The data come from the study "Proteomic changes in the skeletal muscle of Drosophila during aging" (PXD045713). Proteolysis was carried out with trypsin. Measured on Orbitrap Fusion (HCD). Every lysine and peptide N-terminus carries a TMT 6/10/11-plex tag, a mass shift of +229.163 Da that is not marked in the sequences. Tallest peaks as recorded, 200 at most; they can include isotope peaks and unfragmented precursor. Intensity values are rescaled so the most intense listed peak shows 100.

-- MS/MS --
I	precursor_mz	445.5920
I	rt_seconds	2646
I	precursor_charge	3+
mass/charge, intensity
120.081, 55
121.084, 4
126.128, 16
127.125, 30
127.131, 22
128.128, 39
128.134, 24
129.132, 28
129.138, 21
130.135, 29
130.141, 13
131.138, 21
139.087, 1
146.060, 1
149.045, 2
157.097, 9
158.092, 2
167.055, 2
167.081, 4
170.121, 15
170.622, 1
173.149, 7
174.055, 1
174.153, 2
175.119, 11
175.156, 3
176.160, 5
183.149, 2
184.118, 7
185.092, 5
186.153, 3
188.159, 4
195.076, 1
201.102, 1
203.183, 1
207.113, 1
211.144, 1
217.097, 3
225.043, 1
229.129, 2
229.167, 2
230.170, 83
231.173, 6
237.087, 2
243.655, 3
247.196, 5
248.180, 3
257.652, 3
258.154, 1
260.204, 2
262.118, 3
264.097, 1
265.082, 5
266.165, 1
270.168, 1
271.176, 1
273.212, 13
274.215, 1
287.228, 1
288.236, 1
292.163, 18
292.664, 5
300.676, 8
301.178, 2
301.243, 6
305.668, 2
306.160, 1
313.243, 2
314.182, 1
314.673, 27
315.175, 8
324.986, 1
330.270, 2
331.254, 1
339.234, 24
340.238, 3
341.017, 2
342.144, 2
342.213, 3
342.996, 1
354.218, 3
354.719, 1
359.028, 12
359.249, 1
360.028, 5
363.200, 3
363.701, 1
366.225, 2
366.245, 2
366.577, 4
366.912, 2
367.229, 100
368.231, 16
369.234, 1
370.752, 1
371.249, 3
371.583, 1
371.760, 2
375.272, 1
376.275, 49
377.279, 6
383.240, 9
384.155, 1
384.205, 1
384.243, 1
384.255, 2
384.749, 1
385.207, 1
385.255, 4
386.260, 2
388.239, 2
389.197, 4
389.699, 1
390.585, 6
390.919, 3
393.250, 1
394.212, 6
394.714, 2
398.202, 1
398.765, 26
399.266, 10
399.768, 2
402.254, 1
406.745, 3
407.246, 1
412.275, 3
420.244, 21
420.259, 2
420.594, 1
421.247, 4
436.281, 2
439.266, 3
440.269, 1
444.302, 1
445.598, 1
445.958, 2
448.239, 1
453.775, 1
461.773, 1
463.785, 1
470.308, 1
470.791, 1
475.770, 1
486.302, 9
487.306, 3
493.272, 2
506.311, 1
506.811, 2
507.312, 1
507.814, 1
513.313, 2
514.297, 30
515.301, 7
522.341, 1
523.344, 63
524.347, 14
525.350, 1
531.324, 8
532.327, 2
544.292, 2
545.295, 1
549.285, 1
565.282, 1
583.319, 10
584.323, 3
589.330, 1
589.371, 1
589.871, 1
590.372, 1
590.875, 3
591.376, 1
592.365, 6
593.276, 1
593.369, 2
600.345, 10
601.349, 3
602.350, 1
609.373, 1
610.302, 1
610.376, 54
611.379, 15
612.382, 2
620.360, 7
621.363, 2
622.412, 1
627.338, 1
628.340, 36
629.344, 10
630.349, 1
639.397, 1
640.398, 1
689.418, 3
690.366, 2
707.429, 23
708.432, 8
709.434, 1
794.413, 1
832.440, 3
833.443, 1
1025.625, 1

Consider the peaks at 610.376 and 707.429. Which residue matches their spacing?
The gap equals 97.053 and corresponds to proline (P), which has a residue mass of 97.053.

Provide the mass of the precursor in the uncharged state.
Take the m/z, subtract 1.00728, multiply what remains by 3, and you get 1333.754 Da.

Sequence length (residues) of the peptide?
It has 7 residues.

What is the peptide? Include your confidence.
HFNPSFK [99%]

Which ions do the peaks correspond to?
b(1) = 367.229, tag ion = 230.170, y(2) = 523.344, immonium F = 120.081, y(3) = 610.376, y(1) = 376.275, reporter = 128.128, b(3) = 628.340, b(2) = 514.297, reporter = 127.125, reporter = 130.135, reporter = 129.132, b(3)++ = 314.673, reporter = 128.134, a(1) = 339.234, y(4) = 707.429, reporter = 127.131, reporter = 129.138, reporter = 131.138, b(1) isotope = 368.231, reporter = 126.128, y(3) isotope = 611.379, y(2) isotope = 524.347, reporter = 130.141, b(3) isotope = 629.344, a(3) = 600.345, int PS-CO = 157.097, a(2) = 486.302, b(3)++ isotope = 315.175, y(4) isotope = 708.432, b(1)++ = 184.118, b(2) isotope = 515.301, y(1) isotope = 377.279, tag ion isotope = 231.173, y(3)-H2O = 592.365, int PS = 185.092, immonium F isotope = 121.084, int PS-H2O = 167.081, int FN = 262.118, b(2)++ = 257.652, b(4)++ = 363.200, y(4)++ = 354.218, y(4)-H2O = 689.418, a(2) isotope = 487.306, a(3) isotope = 601.349, a(1) isotope = 340.238, y(3) 2nd isotope = 612.382, b(3)-H2O++ = 305.668, y(3)-H2O isotope = 593.369, y(1)-NH3 = 359.249, y(2) 2nd isotope = 525.350, y(4) 2nd isotope = 709.434, b(5)-NH3++ = 398.202, b(3) 2nd isotope = 630.349, b(5)-H2O = 794.413, a(3) 2nd isotope = 602.350, b(1) 2nd isotope = 369.234, b(2)++ isotope = 258.154, b(3)-NH3++ = 306.160, y(4)++ isotope = 354.719, b(4)++ isotope = 363.701, y(6)-H2O++ = 475.770

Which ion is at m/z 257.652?
For m/z 257.652, the assignment is b(2)++: the first 2 residues (HF), charge 2+.